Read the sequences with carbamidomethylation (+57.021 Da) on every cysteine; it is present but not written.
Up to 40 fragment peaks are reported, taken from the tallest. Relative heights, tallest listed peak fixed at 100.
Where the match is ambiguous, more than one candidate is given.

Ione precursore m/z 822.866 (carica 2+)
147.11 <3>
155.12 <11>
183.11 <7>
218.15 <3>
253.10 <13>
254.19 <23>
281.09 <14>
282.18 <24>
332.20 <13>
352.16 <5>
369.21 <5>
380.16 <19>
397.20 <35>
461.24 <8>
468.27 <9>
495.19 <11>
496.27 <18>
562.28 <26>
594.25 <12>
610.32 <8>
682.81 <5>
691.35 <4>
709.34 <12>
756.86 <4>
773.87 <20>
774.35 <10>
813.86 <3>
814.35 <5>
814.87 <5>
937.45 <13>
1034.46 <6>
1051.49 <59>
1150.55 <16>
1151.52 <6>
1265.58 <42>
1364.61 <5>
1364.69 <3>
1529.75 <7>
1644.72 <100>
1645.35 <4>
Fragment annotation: 147.11 [y1], 218.15 [y2], 332.20 [y3], 461.24 [y4], 562.28 [y5], 709.34 [y6], 937.45 [y8], 1051.49 [y9], 1150.55 [y10], 1265.58 [y11], 281.09 [b2], 380.16 [b3], 495.19 [b4], 594.25 [b5], 691.35 [y6-H2O], 1034.46 [y9-NH3], 183.11 [b2-H3PO4], 282.18 [b3-H3PO4], 397.20 [b4-H3PO4], 496.27 [b5-H3PO4], 610.32 [b6-H3PO4], 253.10 [a2], 773.87 [p-H3PO4++], 813.86 [p-H2O++], 814.35 [p-NH3++], 1644.72 [p]
Best hit: S[Phospho]IVDVNNNFTENAK, 0.99
Calculated mass: 1643.7192 Da
Intensity explained: 83%
Bonds covered: 11 of 13

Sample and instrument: Experimental condition: organism: Hordeum vulgare; material: seed embryo; extract: phosphopeptide enrichment (HAMMOC). enzyme=trypsin. The peptides were measured on TripleTOF 5600.